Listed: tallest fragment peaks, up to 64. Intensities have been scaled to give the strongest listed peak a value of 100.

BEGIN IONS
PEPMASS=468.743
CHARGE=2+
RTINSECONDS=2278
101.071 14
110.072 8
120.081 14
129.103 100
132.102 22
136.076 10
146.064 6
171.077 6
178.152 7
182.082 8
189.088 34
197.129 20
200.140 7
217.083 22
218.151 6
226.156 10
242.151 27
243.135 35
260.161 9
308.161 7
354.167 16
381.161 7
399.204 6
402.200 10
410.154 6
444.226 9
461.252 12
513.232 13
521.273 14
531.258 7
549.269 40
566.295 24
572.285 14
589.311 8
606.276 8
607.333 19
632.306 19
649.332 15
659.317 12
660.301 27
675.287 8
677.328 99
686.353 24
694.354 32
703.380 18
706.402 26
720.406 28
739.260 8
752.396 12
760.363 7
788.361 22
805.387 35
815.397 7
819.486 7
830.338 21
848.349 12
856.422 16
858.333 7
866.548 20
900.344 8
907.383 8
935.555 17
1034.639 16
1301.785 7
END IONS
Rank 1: SEKGFQQI (confidence 99%)
Intensity explained: 46% | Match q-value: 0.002 | Observed mass: 935.471 Da
Peaks accounted for:
| m/z | ion |
|---|---|
| 677.328 | b6 |
| 549.269 | b5 |
| 243.135 | y2-NH3 |
| 805.387 | b7 |
| 189.088 | a2 |
| 720.406 | y6 |
| 242.151 | y2-H2O |
| 660.301 | b6-NH3 |
| 132.102 | y1 |
| 788.361 | b7-NH3 |
| 217.083 | b2 |
| 703.380 | y6-NH3 |
| 649.332 | a6 |
| 101.071 | immonium Q |
| 120.081 | immonium F |
| 521.273 | a5 |
| 461.252 | internal-KGFQ |
| 659.317 | b6-H2O |
| 402.200 | b4 |
| 260.161 | y2 |
| 531.258 | b5-H2O |

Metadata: Species sampled: Homo sapiens. Immunopeptidomics of the human ECN90 beta-cell line, resting or exposed to interferon-alpha, to see how the cytokine changes the HLA class I peptide repertoire. Only interferon-alpha-treated runs are present in this subset, with biological replicates split into odd and even HPLC fractions. Conditions of this sample: strain: ECN90 beta-cell line; material: pancreatic beta cells; treatment: interferon-alpha; fraction: odd HPLC fractions pool. The peptides were measured without protease digestion. The instrument was Q Exactive HF.